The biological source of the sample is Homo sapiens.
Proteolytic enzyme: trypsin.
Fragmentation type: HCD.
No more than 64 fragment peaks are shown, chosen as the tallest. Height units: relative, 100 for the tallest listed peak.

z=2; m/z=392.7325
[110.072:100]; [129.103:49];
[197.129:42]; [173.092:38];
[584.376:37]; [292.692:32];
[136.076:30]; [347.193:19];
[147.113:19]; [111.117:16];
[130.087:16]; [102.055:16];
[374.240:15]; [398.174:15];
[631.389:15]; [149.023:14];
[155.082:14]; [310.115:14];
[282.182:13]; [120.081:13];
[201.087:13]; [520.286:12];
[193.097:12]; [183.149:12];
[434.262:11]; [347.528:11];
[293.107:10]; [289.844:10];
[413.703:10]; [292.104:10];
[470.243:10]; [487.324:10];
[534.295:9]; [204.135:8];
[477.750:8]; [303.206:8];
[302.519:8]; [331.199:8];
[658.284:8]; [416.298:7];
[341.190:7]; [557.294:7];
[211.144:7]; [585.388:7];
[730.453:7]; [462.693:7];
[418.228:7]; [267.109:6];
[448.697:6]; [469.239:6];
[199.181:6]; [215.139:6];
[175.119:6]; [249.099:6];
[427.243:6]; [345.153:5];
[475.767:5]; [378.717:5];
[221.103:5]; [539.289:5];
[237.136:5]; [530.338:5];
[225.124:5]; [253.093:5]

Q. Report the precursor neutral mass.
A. Applying (m/z − 1.00728) × 2 yields 783.450 Da.

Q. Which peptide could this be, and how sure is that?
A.
* AEPLAVGK (confident)

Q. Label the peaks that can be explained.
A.
  102.055 imm. E
  129.103 y1-H2O
  130.087 y1-NH3
  147.113 y1
  173.092 a2
  201.087 b2
  204.135 y2
  282.182 internal PLA
  292.692 y6^2
  303.206 y3
  374.240 y4
  487.324 y5
  584.376 y6

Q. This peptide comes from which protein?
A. G protein-regulated inducer of neurite outgrowth 1 (GPRIN1, Q7Z2K8), residues 543 to 550.

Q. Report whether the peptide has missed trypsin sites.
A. No, none.

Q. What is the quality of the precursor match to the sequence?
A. That is an error of +1.8 ppm, since the calculated m/z is 392.7318.